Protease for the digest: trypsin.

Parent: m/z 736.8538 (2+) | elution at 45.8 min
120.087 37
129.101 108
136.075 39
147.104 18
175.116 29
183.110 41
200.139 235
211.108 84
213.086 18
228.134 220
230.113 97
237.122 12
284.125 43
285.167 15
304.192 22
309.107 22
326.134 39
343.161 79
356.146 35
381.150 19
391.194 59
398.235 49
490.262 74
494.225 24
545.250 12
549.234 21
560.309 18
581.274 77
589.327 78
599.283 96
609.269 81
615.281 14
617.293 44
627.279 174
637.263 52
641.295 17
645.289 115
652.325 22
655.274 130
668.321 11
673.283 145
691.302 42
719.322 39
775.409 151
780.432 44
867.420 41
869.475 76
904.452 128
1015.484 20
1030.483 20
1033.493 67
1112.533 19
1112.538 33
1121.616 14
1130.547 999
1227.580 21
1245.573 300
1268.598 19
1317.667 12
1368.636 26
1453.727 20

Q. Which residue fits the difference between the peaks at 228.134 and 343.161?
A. The spacing comes out at 115.027. That corresponds to aspartate (D), residue mass 115.027.

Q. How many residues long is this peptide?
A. Length: 12 residues.

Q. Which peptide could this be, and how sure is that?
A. NLDPEEWVVSER - almost certain

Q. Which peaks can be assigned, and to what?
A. 1130.547 y9 | 1245.573 y10 | 200.139 a2 | 228.134 b2 | 775.409 y6 | 904.452 y7 | 211.108 b2-NH3 | 343.161 b3 | 589.327 y5 | 490.262 y4 | 1033.493 y8 | 391.194 y3 | 326.134 b3-NH3 | 356.146 internal PEE | 1112.538 y9-H2O | 1015.484 y8-H2O | 213.086 internal DP | 641.295 internal PEEWV

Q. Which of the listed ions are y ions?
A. y3, y4, y5, y6, y7, y8, y9 and y10.

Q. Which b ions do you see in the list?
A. b2 and b3.

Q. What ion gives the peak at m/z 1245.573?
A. What appears at m/z 1245.573 is y10, namely the last 10 residues (DPEEWVVSER), charge 1+.